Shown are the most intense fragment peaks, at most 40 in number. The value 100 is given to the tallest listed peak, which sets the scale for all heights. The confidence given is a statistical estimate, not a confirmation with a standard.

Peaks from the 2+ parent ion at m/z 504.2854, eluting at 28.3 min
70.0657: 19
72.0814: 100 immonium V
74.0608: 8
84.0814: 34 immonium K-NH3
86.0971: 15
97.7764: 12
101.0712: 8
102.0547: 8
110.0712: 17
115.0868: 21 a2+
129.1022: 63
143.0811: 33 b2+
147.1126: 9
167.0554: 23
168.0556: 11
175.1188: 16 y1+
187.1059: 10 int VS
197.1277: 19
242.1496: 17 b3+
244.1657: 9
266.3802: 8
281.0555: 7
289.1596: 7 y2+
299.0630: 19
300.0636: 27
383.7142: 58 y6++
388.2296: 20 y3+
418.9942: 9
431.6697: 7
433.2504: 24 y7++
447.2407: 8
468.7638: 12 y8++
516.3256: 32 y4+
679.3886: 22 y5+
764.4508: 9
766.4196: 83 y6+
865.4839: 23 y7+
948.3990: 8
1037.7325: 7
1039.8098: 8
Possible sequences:
  AAVSYKVNR (99%)
Chemical formula: C44H74N14O13 | Calculated monoisotopic mass: 1006.5560 Da | Precursor error: +0.3 ppm | Intensity explained: 60% | Backbone bonds with an ion: 8 of 8 | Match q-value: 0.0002 | Order not shown by the fragments: none

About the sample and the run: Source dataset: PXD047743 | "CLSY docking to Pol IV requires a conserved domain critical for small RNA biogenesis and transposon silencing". Biological source: Arabidopsis thaliana. Experimental condition: material: flowers, immunoprecipitated. Protein cleavage by trypsin. Instrument used: Q Exactive.